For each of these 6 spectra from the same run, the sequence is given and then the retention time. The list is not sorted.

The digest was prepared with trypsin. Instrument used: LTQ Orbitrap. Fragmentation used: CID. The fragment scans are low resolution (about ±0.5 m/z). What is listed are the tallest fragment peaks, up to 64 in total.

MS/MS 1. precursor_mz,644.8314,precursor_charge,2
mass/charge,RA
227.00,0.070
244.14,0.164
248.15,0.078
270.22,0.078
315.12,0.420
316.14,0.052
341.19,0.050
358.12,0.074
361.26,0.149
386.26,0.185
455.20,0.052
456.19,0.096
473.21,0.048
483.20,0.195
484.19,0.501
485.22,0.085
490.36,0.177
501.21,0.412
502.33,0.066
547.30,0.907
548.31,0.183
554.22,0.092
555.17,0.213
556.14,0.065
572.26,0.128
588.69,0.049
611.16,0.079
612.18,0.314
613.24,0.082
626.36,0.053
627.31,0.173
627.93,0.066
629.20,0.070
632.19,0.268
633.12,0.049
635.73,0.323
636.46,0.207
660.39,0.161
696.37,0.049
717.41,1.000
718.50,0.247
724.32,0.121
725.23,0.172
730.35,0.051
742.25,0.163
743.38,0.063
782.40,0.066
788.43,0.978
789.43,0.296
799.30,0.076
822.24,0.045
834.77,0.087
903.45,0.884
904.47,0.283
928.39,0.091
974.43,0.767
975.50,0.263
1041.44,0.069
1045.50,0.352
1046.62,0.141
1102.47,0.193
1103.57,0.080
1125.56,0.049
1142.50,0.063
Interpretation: WGAADAGIGELTK (0.99)
Peak labels: 244.14 (b2) | 248.15 (y2) | 315.12 (b3) | 358.12 (a4) | 361.26 (y3) | 386.26 (b4) | 483.20 (b5-H2O) | 490.36 (y4) | 501.21 (b5) | 502.33 (b5 iso1) | 547.30 (y5) | 548.31 (y5 iso1) | 554.22 (b6-H2O) | 572.26 (b6) | 611.16 (b7-H2O) | 629.20 (b7) | 635.73 (prec-H2O(2+)) | 660.39 (y6) | 717.41 (y7) | 718.50 (y7 iso1) | 724.32 (b8-H2O) | 742.25 (b8) | 743.38 (b8 iso1) | 788.43 (y8) | 789.43 (y8 iso1) | 799.30 (b9) | 903.45 (y9) | 904.47 (y9 iso1) | 928.39 (b10) | 974.43 (y10) | 975.50 (y10 iso1) | 1041.44 (b11) | 1045.50 (y11) | 1046.62 (y11 iso1) | 1102.47 (y12) | 1103.57 (y12 iso1) | 1142.50 (b12)
Recorded at 77.9 min

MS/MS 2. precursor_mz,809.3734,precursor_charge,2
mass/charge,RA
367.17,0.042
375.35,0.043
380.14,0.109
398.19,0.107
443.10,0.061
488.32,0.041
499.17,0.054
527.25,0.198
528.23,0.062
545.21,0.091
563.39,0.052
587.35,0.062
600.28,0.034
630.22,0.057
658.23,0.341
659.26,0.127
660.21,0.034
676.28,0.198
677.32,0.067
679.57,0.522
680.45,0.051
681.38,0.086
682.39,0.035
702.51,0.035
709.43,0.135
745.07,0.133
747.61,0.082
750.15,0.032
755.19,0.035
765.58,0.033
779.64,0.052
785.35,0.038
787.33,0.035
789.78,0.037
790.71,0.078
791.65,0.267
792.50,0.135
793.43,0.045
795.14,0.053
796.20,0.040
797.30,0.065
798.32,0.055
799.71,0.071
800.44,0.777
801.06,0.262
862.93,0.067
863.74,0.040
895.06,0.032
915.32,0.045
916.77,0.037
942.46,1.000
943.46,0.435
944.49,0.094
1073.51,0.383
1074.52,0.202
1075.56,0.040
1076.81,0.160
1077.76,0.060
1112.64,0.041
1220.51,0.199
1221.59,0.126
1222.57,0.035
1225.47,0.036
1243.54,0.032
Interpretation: EMHFMPEEVIAER (0.99)
Peak labels: 380.14 (b3-H2O) | 398.19 (b3) | 488.32 (y4) | 527.25 (b4-H2O) | 528.23 (b4-H2O iso1) | 545.21 (b4) | 587.35 (y5) | 658.23 (b5-H2O) | 659.26 (b5-H2O iso1) | 676.28 (b5) | 677.32 (b5 iso1) | 679.57 (y11(2+)) | 745.07 (y12(2+)) | 755.19 (b6-H2O) | 800.44 (prec-H2O(2+)) | 942.46 (y8) | 943.46 (y8 iso1) | 1073.51 (y9) | 1074.52 (y9 iso1) | 1220.51 (y10) | 1221.59 (y10 iso1) | 1225.47 (b10-H2O) | 1243.54 (b10)
Recorded at 82.5 min

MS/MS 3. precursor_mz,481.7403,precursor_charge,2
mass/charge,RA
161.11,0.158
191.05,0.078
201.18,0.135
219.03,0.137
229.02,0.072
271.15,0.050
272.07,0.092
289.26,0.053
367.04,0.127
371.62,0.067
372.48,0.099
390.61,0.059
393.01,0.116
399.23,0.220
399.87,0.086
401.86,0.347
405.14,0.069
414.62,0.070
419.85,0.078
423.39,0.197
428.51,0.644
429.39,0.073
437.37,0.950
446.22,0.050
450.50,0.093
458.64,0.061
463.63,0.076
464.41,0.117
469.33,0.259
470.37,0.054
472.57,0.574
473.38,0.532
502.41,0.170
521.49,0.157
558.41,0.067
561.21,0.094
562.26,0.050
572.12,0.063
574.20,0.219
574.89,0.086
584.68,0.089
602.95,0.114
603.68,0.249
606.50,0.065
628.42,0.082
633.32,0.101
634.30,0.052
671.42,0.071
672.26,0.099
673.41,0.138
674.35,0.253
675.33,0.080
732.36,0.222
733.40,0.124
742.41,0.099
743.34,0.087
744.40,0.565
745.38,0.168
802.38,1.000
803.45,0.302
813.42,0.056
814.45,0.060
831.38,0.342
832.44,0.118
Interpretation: MSADRLQAA (0.99)
Peak labels: 161.11 (y2) | 191.05 (a2) | 219.03 (b2) | 271.15 (y3-H2O) | 272.07 (b3-H2O) | 289.26 (y3) | 401.86 (b7(2+)) | 405.14 (b4) | 437.37 (b8(2+)) | 472.57 (prec-H2O(2+)) | 558.41 (y5) | 561.21 (b5) | 673.41 (y6) | 674.35 (b6) | 675.33 (b6 iso1) | 744.40 (y7) | 745.38 (y7 iso1) | 802.38 (b7) | 803.45 (b7 iso1) | 813.42 (y8-H2O) | 814.45 (y8-NH3) | 831.38 (y8) | 832.44 (y8 iso1)
Recorded at 49.1 min

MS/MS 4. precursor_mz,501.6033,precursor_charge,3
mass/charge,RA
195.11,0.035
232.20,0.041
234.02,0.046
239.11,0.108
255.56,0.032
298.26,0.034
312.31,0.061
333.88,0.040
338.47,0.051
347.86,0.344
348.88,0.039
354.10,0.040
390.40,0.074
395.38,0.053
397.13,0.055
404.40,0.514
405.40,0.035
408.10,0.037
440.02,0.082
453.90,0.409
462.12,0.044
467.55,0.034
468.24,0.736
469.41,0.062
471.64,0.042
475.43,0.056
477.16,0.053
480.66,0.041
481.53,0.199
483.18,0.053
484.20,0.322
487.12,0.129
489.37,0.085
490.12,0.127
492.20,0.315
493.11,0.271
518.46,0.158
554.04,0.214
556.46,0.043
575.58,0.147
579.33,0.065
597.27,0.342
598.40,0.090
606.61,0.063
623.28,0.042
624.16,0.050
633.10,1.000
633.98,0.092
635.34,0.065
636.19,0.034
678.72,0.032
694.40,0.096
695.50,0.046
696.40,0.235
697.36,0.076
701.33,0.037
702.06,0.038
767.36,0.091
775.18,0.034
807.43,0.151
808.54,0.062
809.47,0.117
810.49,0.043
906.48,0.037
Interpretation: THDRIALVEAYSK (0.99)
Peak labels: 239.11 (b2) | 347.86 (b6(2+)) | 354.10 (b3) | 397.13 (y3) | 404.40 (b7(2+)) | 453.90 (b8(2+)) | 468.24 (y4) | 469.41 (y4 iso1) | 492.20 (b4-H2O) | 518.46 (b9(2+)) | 554.04 (b10(2+)) | 575.58 (y10(2+)) | 579.33 (y5-H2O) | 597.27 (y5) | 598.40 (y5 iso1) | 623.28 (b5) | 633.10 (y11(2+)) | 635.34 (b11(2+)) | 694.40 (b6) | 695.50 (b6 iso1) | 696.40 (y6) | 697.36 (y6 iso1) | 701.33 (y12(2+)) | 807.43 (b7) | 808.54 (b7 iso1) | 809.47 (y7) | 810.49 (y7 iso1) | 906.48 (b8)
Recorded at 61.8 min

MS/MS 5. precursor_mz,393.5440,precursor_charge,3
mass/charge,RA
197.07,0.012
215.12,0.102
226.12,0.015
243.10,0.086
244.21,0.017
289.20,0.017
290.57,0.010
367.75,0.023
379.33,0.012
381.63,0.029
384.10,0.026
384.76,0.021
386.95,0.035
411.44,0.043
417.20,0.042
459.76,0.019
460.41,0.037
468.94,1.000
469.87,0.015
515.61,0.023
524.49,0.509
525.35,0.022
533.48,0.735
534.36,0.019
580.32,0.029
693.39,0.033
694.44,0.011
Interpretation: IEDKLYQNR (0.99)
Peak labels: 215.12 (a2) | 243.10 (b2) | 289.20 (y2) | 381.63 (b6(2+)) | 411.44 (y6(2+)) | 417.20 (y3) | 468.94 (y7(2+)) | 524.49 (y8-H2O(2+)) | 533.48 (y8(2+)) | 580.32 (y4) | 693.39 (y5) | 694.44 (y5 iso1)
Recorded at 46.9 min

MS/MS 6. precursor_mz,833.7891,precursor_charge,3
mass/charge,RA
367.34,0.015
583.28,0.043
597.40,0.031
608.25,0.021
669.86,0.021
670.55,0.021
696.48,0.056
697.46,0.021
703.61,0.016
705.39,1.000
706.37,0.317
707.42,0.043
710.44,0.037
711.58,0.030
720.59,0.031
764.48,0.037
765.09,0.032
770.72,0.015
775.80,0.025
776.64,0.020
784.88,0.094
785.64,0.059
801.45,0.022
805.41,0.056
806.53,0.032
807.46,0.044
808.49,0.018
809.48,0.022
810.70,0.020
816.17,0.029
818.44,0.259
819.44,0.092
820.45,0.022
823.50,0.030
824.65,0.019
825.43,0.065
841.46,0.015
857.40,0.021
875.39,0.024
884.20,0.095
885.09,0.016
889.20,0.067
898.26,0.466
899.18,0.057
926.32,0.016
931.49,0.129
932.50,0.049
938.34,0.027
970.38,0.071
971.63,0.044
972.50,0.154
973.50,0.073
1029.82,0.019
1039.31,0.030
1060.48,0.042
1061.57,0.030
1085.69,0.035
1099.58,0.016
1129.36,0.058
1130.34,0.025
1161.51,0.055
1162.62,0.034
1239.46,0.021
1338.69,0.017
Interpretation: PKEEVLEFPGIVTELLPNATFR (0.99)
Peak labels: 583.28 (b5) | 608.25 (y5) | 669.86 (b12(2+)) | 696.48 (b6) | 697.46 (b6 iso1) | 705.39 (y6) | 706.37 (y6 iso1) | 720.59 (b13(2+)) | 764.48 (y14(2+)) | 784.88 (b14(2+)) | 807.46 (b7-H2O) | 808.49 (b7-H2O iso1) | 818.44 (y7) | 819.44 (y7 iso1) | 825.43 (b7) | 898.26 (b16(2+)) | 931.49 (y8) | 932.50 (y8 iso1) | 972.50 (b8) | 973.50 (b8 iso1) | 1060.48 (y9) | 1061.57 (y9 iso1) | 1338.69 (b12)
Recorded at 118.3 min